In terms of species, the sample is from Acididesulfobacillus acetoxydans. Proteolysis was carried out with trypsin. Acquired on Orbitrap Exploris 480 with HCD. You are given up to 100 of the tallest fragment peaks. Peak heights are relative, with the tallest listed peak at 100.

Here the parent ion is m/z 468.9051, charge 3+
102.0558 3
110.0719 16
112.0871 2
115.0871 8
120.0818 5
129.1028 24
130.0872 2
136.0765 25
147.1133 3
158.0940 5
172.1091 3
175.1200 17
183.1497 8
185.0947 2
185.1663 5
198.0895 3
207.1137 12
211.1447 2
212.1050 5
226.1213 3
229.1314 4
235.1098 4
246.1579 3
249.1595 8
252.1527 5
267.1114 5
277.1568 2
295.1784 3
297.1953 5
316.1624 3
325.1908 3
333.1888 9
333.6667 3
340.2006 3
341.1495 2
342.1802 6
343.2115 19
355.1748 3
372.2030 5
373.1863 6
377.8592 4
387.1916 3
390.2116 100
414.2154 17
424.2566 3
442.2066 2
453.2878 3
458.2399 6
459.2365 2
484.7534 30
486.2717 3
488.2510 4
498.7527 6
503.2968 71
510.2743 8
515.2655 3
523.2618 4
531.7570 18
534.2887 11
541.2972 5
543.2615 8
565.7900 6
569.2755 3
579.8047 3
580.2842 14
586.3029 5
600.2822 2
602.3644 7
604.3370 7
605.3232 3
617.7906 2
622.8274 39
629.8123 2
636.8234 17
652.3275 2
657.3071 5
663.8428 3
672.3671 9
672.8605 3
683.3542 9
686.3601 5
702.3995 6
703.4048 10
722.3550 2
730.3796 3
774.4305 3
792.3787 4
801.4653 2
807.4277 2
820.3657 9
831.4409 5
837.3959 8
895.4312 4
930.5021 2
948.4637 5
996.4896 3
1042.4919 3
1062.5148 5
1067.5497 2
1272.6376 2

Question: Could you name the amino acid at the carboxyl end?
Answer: R, arginine.

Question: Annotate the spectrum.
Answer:
  175.1200 y1
  246.1579 y2
  343.2115 y3
  172.1091 y3++
  458.2399 y4
  586.3029 y5
  683.3542 y6
  342.1802 y6++
  895.4312 y8
  1042.4919 y9
  235.1098 b2
  510.2743 b4
  722.3550 b6
  531.7570 b9++
  580.2842 b10++
  158.0940 y1-NH3
  229.1314 y2-NH3
  569.2755 y5-NH3
  333.6667 y6-NH3++
  207.1137 a2
  341.1495 DPQ internal
  488.2510 KFPD internal
  112.0871 R-NH3 immonium
  120.0818 F immonium
  136.0765 Y immonium

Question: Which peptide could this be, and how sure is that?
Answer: AYKFPDPQDPAR (0.99)
Further peaks fit a co-eluting peptide: YLHEGGYKGGPIVIGSAR [z=4] - b2 277.1568, y3 333.1888, y4 390.2116, b3 414.2154, y5 503.2968, b4 543.2615, b5 600.2822, y6 602.3644, b6 657.3071, b7 820.3657, b8 948.4637, b10 1062.5148